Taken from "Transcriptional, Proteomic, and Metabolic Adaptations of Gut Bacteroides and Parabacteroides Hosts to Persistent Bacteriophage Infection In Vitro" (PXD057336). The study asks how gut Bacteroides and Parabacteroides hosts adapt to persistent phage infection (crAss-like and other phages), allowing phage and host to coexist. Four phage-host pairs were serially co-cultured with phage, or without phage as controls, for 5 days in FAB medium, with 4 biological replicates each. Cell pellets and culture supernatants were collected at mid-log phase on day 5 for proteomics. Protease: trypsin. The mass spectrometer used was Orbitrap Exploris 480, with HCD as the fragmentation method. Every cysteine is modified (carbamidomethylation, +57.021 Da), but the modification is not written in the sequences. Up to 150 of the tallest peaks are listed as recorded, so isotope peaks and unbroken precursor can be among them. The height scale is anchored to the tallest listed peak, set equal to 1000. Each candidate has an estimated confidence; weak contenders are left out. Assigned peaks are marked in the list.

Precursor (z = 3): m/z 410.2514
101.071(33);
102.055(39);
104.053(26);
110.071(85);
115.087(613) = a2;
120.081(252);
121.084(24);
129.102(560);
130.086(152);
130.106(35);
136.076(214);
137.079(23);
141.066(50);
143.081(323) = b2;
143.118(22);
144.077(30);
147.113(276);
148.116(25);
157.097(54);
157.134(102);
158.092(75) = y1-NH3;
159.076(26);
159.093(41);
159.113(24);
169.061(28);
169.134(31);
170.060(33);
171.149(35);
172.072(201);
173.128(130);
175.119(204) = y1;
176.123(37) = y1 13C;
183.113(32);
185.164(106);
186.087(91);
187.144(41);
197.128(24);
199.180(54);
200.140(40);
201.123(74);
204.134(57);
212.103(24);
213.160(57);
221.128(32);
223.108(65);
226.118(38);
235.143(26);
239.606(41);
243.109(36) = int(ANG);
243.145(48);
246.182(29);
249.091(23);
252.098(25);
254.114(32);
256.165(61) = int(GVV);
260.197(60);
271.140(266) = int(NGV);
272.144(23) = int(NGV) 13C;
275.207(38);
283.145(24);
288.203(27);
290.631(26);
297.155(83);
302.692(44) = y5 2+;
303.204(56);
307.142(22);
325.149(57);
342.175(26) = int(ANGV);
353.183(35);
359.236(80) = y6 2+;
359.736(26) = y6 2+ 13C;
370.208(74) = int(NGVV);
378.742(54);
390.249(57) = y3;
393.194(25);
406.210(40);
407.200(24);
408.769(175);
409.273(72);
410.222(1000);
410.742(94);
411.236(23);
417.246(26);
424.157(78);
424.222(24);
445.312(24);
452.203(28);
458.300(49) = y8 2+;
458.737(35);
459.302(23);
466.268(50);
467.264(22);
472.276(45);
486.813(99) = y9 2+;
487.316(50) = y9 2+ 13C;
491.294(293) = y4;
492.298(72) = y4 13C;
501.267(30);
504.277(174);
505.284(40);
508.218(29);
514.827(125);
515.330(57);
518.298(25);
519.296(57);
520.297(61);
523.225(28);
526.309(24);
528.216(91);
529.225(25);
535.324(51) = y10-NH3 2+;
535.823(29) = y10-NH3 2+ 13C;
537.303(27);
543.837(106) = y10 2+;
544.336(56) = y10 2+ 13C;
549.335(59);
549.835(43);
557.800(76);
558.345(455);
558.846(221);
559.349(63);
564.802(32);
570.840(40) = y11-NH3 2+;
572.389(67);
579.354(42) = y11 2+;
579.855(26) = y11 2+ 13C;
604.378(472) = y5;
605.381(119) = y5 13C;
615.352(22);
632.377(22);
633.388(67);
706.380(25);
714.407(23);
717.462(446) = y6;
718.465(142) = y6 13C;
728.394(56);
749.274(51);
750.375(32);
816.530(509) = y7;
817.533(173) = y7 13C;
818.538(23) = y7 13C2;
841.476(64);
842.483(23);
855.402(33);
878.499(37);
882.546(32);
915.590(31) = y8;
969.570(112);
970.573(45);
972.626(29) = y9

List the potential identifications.
AANGVVILTSKR (confidence 99%)

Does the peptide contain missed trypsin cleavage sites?
1, namely after K11.

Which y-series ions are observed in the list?
y1, y3, y4, y5, y6, y7, y8, y9, y10 and y11.

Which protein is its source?
TonB-dependent Receptor Plug Domain protein (BILFYP9_00454, A0A6N2R4F3, Bacteroides intestinalis), residues 215 to 226 (other genes whose proteins hold it: 4).